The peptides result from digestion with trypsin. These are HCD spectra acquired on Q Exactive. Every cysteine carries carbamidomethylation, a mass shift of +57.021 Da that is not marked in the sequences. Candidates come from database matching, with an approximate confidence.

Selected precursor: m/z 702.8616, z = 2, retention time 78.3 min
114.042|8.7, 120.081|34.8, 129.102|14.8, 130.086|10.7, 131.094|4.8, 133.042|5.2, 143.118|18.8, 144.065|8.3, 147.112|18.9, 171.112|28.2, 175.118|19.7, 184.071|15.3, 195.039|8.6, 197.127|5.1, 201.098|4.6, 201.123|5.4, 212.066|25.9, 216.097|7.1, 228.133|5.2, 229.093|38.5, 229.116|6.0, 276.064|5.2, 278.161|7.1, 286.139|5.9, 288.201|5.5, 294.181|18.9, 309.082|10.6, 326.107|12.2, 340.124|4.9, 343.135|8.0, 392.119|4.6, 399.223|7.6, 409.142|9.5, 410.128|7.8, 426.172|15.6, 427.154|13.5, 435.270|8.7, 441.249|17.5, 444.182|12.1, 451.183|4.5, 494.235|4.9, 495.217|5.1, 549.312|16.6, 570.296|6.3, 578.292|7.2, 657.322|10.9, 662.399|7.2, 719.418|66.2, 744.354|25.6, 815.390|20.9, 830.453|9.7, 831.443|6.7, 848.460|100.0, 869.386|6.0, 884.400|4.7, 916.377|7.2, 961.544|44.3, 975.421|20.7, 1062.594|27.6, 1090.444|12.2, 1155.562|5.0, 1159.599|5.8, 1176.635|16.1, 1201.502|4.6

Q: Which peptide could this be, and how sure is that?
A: NNNTIEGLNFIR
Confidence: 0.99

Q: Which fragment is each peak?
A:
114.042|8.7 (unassigned), 120.081|34.8 (imm(F)), 129.102|14.8 (unassigned), 130.086|10.7 (unassigned), 131.094|4.8 (unassigned), 133.042|5.2 (unassigned), 143.118|18.8 (GL-CO internal), 144.065|8.3 (unassigned), 147.112|18.9 (unassigned), 171.112|28.2 (GL internal), 175.118|19.7 (y1), 184.071|15.3 (unassigned), 195.039|8.6 (unassigned), 197.127|5.1 (unassigned), 201.098|4.6 (a2), 201.123|5.4 (unassigned), 212.066|25.9 (b2-NH3), 216.097|7.1 (NT internal), 228.133|5.2 (LN internal), 229.093|38.5 (b2), 229.116|6.0 (unassigned), 276.064|5.2 (unassigned), 278.161|7.1 (unassigned), 286.139|5.9 (unassigned), 288.201|5.5 (y2), 294.181|18.9 (unassigned), 309.082|10.6 (unassigned), 326.107|12.2 (b3-NH3), 340.124|4.9 (unassigned), 343.135|8.0 (b3), 392.119|4.6 (unassigned), 399.223|7.6 (unassigned), 409.142|9.5 (unassigned), 410.128|7.8 (unassigned), 426.172|15.6 (b4-H2O), 427.154|13.5 (b4-NH3), 435.270|8.7 (y3), 441.249|17.5 (unassigned), 444.182|12.1 (b4), 451.183|4.5 (unassigned), 494.235|4.9 (unassigned), 495.217|5.1 (unassigned), 549.312|16.6 (y4), 570.296|6.3 (unassigned), 578.292|7.2 (unassigned), 657.322|10.9 (unassigned), 662.399|7.2 (y5), 719.418|66.2 (y6), 744.354|25.6 (unassigned), 815.390|20.9 (unassigned), 830.453|9.7 (y7-H2O), 831.443|6.7 (unassigned), 848.460|100.0 (y7), 869.386|6.0 (unassigned), 884.400|4.7 (unassigned), 916.377|7.2 (unassigned), 961.544|44.3 (y8), 975.421|20.7 (unassigned), 1062.594|27.6 (y9), 1090.444|12.2 (unassigned), 1155.562|5.0 (unassigned), 1159.599|5.8 (y10-NH3), 1176.635|16.1 (y10), 1201.502|4.6 (unassigned)